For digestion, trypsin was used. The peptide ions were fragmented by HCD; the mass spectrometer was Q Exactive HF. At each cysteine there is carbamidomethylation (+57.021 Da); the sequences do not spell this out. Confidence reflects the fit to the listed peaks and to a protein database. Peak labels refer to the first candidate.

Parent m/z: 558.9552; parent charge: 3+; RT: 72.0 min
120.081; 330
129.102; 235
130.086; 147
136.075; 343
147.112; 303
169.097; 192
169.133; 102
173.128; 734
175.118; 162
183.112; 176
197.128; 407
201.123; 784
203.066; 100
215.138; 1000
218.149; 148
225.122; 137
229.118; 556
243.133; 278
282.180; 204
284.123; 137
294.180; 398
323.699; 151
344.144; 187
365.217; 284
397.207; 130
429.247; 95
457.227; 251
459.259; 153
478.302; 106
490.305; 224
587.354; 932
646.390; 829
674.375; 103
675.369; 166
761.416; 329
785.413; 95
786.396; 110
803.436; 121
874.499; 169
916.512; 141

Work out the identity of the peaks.
y1+: 147.11
y2+: 294.18
y3++: 197.13
y4+: 490.31
y5+: 587.35
b2+: 229.12
b4+: 457.23
y1-H2O+: 129.10
y1-NH3+: 130.09
y7-NH3+: 785.41
a2+: 201.12
internal DLD: 344.14
imm F: 120.08

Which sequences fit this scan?
LDLDLTSDSQPPVFK [0.98]